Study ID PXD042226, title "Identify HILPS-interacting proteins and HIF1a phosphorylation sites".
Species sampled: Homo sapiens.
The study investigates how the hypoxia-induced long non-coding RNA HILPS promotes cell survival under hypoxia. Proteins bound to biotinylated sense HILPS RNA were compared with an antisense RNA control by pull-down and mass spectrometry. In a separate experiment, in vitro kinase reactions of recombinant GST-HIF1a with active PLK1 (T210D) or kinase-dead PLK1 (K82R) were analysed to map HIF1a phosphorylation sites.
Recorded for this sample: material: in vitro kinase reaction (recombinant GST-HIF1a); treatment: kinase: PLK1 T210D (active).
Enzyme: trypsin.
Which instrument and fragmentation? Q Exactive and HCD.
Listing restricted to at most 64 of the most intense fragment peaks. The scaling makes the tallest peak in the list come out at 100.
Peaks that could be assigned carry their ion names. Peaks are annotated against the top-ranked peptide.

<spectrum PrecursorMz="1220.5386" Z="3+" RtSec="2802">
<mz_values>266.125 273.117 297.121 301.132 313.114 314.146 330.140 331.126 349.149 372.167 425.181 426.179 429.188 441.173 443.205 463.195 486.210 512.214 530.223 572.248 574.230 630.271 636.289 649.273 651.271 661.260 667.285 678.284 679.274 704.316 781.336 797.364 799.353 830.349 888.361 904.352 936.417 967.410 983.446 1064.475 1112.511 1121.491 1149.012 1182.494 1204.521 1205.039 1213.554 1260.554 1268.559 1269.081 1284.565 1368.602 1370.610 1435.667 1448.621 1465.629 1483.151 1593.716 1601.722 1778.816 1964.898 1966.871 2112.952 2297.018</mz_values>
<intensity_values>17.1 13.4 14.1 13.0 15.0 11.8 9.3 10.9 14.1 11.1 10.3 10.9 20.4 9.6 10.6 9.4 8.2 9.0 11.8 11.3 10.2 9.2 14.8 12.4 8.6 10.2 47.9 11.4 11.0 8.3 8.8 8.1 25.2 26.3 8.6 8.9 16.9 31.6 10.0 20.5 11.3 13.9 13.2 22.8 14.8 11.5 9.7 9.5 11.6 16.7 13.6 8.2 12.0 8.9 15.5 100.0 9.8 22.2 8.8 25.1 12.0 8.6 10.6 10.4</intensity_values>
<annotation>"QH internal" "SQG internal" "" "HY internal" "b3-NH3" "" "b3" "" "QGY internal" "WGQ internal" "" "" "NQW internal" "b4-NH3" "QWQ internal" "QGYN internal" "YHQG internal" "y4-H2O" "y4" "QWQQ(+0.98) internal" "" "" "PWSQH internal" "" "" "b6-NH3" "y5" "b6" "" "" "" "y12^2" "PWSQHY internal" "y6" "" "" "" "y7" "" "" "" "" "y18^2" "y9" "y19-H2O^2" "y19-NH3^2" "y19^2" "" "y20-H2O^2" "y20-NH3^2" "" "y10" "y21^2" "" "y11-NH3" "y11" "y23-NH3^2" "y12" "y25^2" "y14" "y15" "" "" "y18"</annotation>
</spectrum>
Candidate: NQSQGYNQWQQ(+0.98)GQFWGQKPWSQHYHQGYY
Probability: 45%
Alternative assignments: N(+0.98)QSQGYNQWQQGQFWGQKPWSQHYHQGYY (15%); NQSQGYNQWQ(+0.98)QGQFWGQKPWSQHYHQGYY (10%); NQSQGYNQ(+0.98)WQQGQFWGQKPWSQHYHQGYY (10%); none of these (20%)
Neutral mass: 3658.594 Da